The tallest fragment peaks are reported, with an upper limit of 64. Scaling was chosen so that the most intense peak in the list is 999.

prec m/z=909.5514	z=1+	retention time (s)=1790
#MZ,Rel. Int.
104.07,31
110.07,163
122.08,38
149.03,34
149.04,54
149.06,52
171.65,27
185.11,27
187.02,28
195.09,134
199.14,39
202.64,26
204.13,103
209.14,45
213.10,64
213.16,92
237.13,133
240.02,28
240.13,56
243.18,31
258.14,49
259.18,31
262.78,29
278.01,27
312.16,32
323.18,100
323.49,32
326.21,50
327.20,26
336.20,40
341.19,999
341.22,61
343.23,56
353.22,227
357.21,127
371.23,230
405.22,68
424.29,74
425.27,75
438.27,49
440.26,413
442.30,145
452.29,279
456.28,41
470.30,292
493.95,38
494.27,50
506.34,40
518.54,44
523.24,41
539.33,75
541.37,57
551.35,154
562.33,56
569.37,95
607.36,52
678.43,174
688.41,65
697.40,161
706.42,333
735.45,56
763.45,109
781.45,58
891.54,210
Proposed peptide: VLGTVVHGK, 99%
Calculated mass: 908.5444 Da; Explained intensity: 79%; Protein match: Mitochondrial carrier homolog 2 (MTCH2, Q9Y6C9); Residues: 82-90; Species: Homo sapiens; Neutral mass: 908.544 Da; Order not fixed by the main ion series: V1-L2, G3-T4
Peak annotations: y2 (204.13) | y3 (341.19) | y4 (440.26) | y5 (539.33) | y7 (697.40) | b2 (213.16) | b4 (371.23) | b5 (470.30) | b6 (569.37) | b7 (706.42) | b8 (763.45) | y3-H2O (323.18) | b4-H2O (353.22) | b5-H2O (452.29) | b6-H2O (551.35) | b7-H2O (688.41) | a4 (343.23) | a5 (442.30) | a6 (541.37) | a7 (678.43) | a8 (735.45) | prec-H2O (891.54) | HG internal (195.09) | VV internal (199.14) | VH-CO internal (209.14) | VH internal (237.13) | GTV-H2O internal (240.13) | GTV internal (258.14) | VVH internal (336.20) | GTVV internal (357.21) | immonium H (110.07)

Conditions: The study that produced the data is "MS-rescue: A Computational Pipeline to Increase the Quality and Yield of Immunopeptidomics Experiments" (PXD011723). Sample origin: Homo sapiens. The peptides under study were measured in the absence of a protease digestion step. Data were collected on Orbitrap Fusion Lumos.